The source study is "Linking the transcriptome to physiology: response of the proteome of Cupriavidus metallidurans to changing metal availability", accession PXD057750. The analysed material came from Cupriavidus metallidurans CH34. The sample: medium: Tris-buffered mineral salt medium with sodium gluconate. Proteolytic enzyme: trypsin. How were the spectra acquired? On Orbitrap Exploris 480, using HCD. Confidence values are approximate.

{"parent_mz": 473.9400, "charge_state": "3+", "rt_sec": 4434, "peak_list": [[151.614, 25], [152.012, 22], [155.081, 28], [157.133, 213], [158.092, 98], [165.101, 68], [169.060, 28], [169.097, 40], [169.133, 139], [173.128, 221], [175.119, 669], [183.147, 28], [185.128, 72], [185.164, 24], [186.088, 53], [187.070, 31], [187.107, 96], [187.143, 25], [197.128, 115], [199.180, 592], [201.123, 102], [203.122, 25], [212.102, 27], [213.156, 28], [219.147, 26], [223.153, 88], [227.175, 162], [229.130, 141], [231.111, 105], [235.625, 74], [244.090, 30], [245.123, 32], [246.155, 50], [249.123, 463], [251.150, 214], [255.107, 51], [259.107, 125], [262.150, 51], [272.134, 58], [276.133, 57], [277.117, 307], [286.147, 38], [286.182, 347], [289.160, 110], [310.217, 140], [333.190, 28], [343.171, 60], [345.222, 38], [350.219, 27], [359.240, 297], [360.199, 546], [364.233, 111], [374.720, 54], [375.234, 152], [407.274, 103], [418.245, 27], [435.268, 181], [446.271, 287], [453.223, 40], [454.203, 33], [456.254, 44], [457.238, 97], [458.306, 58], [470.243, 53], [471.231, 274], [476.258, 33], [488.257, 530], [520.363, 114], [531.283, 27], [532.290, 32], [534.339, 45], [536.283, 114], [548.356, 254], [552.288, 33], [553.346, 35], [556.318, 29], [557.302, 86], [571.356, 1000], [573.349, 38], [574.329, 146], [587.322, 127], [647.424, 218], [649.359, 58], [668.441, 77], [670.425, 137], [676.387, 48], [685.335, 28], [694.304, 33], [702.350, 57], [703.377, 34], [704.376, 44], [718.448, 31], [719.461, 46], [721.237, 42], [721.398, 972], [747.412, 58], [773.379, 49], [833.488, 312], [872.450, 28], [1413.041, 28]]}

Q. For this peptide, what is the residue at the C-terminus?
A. Arginine, R.

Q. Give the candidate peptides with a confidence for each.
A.
1. ALLHLVADVQANR (0.99)

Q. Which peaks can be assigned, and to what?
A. 157.13 = a_2, 158.09 = y_1-NH3, 175.12 = y_1, 185.13 = b_2, 272.13 = y_2-NH3, 289.16 = y_2, 343.17 = y_3-NH3, 350.22 = HLV internal, 360.20 = y_3, 364.23 = LLH internal, 407.27 = a_4, 435.27 = b_4, 470.24 = y_4-H2O, 471.23 = y_4-NH3, 488.26 = y_4, 548.36 = b_5, 587.32 = y_5, 647.42 = b_6, 685.34 = y_6-NH3, 702.35 = y_6, 718.45 = b_7, 773.38 = y_7, 833.49 = b_8, 872.45 = y_8
Probably mixed in: LIFQSIAR (2+), giving 227.18 = b_2, 246.16 = y_2, 359.24 = y_3, 446.27 = y_4, 574.33 = y_5, 721.40 = y_6